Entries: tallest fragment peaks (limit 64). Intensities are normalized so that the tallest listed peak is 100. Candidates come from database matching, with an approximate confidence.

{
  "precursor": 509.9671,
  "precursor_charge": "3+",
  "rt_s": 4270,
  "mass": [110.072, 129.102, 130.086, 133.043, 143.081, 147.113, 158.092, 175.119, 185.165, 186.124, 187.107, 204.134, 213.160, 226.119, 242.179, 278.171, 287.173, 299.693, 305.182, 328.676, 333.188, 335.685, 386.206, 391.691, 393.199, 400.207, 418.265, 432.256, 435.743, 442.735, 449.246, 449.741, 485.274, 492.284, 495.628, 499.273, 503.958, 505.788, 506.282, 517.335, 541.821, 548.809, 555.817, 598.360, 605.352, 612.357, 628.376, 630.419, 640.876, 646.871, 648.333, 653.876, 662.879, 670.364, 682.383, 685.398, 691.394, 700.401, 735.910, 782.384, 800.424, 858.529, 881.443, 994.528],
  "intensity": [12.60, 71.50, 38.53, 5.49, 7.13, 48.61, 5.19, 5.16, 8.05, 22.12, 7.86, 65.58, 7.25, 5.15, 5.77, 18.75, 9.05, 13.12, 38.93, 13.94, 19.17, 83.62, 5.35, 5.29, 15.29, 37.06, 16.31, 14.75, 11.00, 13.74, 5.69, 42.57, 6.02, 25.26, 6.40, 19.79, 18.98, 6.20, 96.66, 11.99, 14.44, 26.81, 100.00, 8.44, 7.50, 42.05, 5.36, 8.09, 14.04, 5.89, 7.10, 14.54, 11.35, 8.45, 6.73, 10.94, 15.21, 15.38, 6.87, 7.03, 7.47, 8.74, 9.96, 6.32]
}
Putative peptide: IRRD[+14.0157]DEVIVLTGK [outside chance]; or IR[+14.0157]RDDEVIVLTGK [outside chance]; or IRR[+14.0157]DDEVIVLTGK [outside chance]; or IRRDD[+14.0157]EVIVLTGK [outside chance]
Neutral mass: 1526.879 Da
Explained peaks, taking the likeliest candidate: 129.102 y1-H2O, 130.086 y1-NH3, 147.113 y1, 185.165 VI-CO internal, 186.124 y2-H2O, 187.107 y2-NH3, 204.134 y2, 213.160 VI internal, 278.171 b4²⁺, 287.173 y3-H2O, 305.182 y3, 335.685 b5²⁺, 391.691 b6-NH3²⁺, 400.207 b6²⁺, 418.265 y4, 449.741 b7²⁺, 503.958 p-H2O³⁺, 506.282 b8²⁺, 517.335 y5, 555.817 b9²⁺, 612.357 b10²⁺, 630.419 y6, 653.876 b11-H2O²⁺, 662.879 b11²⁺, 670.364 b5, 682.383 b12-H2O²⁺, 691.394 b12²⁺, 782.384 b6-NH3, 858.529 y8, 881.443 b7-NH3, 994.528 b8-NH3

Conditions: Protein digestion was performed with trypsin. The peptide ions were fragmented by HCD; the mass spectrometer was Q Exactive.